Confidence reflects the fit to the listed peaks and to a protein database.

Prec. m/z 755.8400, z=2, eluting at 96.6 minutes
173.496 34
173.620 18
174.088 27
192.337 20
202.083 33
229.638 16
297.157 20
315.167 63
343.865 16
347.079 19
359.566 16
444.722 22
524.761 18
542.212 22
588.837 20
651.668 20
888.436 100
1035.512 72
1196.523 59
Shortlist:
  NSLC[Carboxymethyl]FPEDAEISK | high, 90%
PTMs: carboxymethylation on C4
Chemical formula: C64H99N15O25S
Precursor error: -0.2 ppm
Bond coverage: 4 of 12
Taxon: Homo sapiens
Order not fixed by the main ion series: N1-S2, P6-K13
Ions assigned:
a2 174.088
b2 202.083
b3-H2O 297.157
b3 315.167
y8 2+ 444.722
internal PEDAE 542.212
y8 888.436
y9 1035.512
y10 1196.523

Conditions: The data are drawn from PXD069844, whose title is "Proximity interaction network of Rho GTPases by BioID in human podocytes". This sample is of Homo sapiens origin. Sample conditions: material: immortalized podocytes, streptavidin pulldown. For digestion, trypsin was used. The spectra were recorded on Orbitrap Fusion.